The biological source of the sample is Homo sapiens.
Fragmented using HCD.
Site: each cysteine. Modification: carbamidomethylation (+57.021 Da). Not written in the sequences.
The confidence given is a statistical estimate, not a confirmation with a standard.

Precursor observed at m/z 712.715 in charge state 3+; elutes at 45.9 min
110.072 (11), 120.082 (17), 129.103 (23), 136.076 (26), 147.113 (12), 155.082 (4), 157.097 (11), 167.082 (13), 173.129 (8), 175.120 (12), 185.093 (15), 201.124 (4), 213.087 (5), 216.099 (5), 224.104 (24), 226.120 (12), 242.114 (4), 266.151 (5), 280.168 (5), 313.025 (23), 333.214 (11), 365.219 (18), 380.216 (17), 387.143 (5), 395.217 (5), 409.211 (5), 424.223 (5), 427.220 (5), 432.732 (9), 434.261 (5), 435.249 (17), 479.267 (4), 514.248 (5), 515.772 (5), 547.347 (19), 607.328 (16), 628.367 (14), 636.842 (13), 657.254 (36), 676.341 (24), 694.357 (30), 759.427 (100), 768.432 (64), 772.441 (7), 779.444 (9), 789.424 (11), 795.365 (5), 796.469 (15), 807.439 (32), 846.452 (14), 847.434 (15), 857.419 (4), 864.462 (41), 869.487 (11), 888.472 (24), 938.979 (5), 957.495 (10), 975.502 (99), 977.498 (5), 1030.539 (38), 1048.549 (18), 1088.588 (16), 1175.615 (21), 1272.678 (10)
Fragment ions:
* 759.427 = y7
* 975.502 = y9
* 864.462 = b10
* 1030.539 = b12-H2O
* 807.439 = b9
* 694.357 = b8
* 676.341 = b8-H2O
* 224.104 = int(GPS-H2O)
* 888.472 = y8
* 129.103 = y1-H2O
* 1175.615 = y11
* 547.347 = y5
* 1048.549 = b12
* 365.219 = b4
* 380.216 = y7++
* 607.328 = b7
* 1088.588 = y10
* 847.434 = b10-NH3
* 185.093 = int(PS)
* 846.452 = b10-H2O
* 636.842 = y12++
* 167.082 = int(PS-H2O)
* 147.113 = y1
* 789.424 = b9-H2O
* 333.214 = y3
* 157.097 = int(PS-CO)
* 1272.678 = y12
* 957.495 = y9-H2O
* 779.444 = a9
* 173.129 = int(SL-CO)
* 427.220 = int(ISEP)
* 434.261 = y4
* 213.087 = int(PD)
* 266.151 = b3
* 216.099 = int(GAS)
* 201.124 = int(SL)
* 479.267 = b5
* 155.082 = int(GP)
* 242.114 = int(GPS)
Match: PPAVNGASLGPSISEPDLTSVK (high)
Elemental formula: C93H154N24O33
Intensity explained: 70%
Measured neutral mass: 2135.123 Da